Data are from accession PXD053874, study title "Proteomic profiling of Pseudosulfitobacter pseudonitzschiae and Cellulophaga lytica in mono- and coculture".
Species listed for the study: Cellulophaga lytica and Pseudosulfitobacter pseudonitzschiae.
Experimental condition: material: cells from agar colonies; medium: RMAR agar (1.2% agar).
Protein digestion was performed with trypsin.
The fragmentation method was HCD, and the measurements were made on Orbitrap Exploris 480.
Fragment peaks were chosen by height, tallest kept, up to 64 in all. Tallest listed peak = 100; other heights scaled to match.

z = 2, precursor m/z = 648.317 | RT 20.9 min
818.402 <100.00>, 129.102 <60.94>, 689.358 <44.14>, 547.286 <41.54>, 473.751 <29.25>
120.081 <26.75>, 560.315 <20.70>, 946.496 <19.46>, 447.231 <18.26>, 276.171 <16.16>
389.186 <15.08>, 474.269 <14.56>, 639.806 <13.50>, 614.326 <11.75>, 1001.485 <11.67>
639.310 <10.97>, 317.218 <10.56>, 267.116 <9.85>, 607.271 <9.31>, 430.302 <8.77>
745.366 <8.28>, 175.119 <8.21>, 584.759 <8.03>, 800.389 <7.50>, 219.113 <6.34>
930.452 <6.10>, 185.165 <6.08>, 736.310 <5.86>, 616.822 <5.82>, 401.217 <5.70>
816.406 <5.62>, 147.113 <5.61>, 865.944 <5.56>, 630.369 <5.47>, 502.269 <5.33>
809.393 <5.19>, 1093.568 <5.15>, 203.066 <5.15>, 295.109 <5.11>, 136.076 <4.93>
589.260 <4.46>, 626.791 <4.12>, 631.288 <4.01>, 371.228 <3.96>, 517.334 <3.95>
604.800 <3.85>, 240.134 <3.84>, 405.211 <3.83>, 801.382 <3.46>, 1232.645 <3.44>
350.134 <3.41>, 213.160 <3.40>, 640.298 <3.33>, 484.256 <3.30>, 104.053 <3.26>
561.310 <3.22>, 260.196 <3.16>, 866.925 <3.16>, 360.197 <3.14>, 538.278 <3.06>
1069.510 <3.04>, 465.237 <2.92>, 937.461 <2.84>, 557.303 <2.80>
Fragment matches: 175.119 y1, 360.197 y3, 447.231 y4, 560.315 y5, 689.358 y6, 818.402 y7, 946.496 y8, 473.751 y8++, 1093.568 y9, 547.286 y9++, 604.800 y10++, 203.066 b2, 350.134 b3, 607.271 b5, 736.310 b6, 800.389 y7-H2O, 465.237 y8-NH3++, 538.278 y9-H2O++, 589.260 b5-H2O, 639.310 precursor-H2O++, 639.806 precursor-NH3++, 276.171 FK internal, 405.211 FKE internal, 120.081 imm(F)
Plausible peptides:
1. SDFKEEISNAR - confident, 99%
PTMs: none
Molecular formula: C54H86N16O21
Measured neutral mass: 1294.619 Da
Cleavage: one end was not made by the enzyme
Order not fixed by the main ion series: N9-A10